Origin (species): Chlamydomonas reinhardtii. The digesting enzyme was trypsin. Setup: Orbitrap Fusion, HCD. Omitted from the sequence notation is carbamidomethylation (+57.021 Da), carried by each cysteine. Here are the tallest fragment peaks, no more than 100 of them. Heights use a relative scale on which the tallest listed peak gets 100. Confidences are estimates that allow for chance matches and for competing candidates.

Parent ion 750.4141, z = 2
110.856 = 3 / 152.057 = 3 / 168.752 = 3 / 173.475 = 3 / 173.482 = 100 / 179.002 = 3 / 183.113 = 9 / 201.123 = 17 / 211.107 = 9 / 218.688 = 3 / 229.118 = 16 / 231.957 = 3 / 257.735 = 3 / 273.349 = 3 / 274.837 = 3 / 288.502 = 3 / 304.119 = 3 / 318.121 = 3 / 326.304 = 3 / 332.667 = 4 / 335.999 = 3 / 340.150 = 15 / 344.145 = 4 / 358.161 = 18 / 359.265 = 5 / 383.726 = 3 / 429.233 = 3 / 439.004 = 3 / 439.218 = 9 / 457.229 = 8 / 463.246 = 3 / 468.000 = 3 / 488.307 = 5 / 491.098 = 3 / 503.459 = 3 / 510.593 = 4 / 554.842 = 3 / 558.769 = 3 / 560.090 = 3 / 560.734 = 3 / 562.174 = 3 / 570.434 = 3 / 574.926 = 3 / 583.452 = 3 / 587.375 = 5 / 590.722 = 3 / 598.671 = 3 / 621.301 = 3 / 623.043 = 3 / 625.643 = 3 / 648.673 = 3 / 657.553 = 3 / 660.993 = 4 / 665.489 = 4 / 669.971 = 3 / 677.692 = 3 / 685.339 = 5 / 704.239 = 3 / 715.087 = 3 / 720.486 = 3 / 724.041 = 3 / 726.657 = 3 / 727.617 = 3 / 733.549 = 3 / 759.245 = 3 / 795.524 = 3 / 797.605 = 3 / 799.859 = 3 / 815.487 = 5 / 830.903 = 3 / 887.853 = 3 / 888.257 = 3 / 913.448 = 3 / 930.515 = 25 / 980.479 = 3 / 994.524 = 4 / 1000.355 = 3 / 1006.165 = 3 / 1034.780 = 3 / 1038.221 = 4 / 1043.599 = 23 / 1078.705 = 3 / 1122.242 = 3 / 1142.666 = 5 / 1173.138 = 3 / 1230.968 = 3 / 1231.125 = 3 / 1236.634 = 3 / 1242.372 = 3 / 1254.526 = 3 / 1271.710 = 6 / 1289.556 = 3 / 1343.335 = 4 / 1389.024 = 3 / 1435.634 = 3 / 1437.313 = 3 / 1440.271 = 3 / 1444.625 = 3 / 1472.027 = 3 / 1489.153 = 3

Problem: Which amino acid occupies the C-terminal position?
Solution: Lysine, K.

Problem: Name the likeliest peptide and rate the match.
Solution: EVEVIDEVVEIVK
Estimated confidence: secure

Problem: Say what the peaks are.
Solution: a2 (201.123); b2-H2O (211.107); b2 (229.118); b3-H2O (340.150); internal DEV (344.145); b3 (358.161); y3 (359.265); a4 (429.233); b4-H2O (439.218); b4 (457.229); y4 (488.307); y5 (587.375); b6 (685.339); y7 (815.487); b8 (913.448); y8 (930.515); y9 (1043.599); y10 (1142.666); b11-H2O (1236.634); y11 (1271.710)

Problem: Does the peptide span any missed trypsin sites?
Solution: Zero.

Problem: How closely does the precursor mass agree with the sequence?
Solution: The calculated m/z is 750.4138, so the error is +0.4 ppm.

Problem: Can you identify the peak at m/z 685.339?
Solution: Identity of m/z 685.339: b6 - the first 6 residues (EVEVID), charge 1+.

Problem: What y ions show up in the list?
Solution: y3, y4, y5, y7, y8, y9, y10 and y11.